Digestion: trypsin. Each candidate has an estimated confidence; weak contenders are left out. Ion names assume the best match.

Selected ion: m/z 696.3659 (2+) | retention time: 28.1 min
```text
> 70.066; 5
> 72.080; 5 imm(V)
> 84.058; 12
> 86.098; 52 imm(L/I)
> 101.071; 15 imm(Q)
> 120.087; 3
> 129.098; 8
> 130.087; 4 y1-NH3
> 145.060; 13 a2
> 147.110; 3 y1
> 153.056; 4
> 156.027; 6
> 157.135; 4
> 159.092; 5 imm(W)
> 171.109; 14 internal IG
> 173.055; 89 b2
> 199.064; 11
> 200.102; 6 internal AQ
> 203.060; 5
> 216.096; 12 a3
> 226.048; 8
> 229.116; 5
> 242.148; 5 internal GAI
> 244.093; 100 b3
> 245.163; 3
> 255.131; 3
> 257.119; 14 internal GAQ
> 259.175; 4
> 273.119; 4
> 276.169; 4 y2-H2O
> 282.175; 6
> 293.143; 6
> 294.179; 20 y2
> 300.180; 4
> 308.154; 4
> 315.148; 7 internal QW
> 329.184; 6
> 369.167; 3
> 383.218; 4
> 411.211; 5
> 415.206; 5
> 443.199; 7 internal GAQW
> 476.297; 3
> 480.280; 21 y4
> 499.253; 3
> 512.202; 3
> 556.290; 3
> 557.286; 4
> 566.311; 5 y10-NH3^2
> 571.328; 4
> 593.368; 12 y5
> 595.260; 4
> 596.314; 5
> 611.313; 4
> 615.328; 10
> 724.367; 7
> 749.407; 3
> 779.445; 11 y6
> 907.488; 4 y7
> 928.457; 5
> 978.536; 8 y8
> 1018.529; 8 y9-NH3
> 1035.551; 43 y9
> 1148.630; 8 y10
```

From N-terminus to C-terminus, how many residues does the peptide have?
13 residues.

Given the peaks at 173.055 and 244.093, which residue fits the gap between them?
Observed difference: 71.038. Matching residue: alanine (A). Residue mass: 71.037.

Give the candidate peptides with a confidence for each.
#1 DGAIGAQWLSVFK (almost certain, 99%)

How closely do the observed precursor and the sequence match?
m/z (calc) = 696.3695; error = -5.2 ppm.

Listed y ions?
y1, y2, y4, y5, y6, y7, y8, y9 and y10.

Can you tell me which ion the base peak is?
At m/z 244.093 the ion is b3, which denotes the first 3 residues (DGA), charge 1+.